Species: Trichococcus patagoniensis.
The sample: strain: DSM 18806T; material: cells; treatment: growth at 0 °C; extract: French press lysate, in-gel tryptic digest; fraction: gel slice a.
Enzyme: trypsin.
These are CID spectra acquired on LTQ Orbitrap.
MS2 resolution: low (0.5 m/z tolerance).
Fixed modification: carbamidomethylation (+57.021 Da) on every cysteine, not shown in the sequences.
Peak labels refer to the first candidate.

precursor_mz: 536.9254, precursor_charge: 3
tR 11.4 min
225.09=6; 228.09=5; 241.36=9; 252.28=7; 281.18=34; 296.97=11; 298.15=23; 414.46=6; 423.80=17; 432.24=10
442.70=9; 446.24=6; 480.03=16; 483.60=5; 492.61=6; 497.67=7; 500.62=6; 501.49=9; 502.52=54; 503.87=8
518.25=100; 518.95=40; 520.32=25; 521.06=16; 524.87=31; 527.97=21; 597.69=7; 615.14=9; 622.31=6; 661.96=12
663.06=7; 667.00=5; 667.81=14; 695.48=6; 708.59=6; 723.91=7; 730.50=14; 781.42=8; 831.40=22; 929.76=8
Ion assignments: 503.87 -> b5 | 661.96 -> b7 +SA | 432.24 -> b9²⁺ +SD | 667.81 -> b13²⁺ | 500.62 -> y9-H2O²⁺
Best hit: VVM[Oxidation]TGSASDNENLQK
Confidence: 60%
Other contenders: another sequence or form (confidence 40%)
Observed mass: 1607.754 Da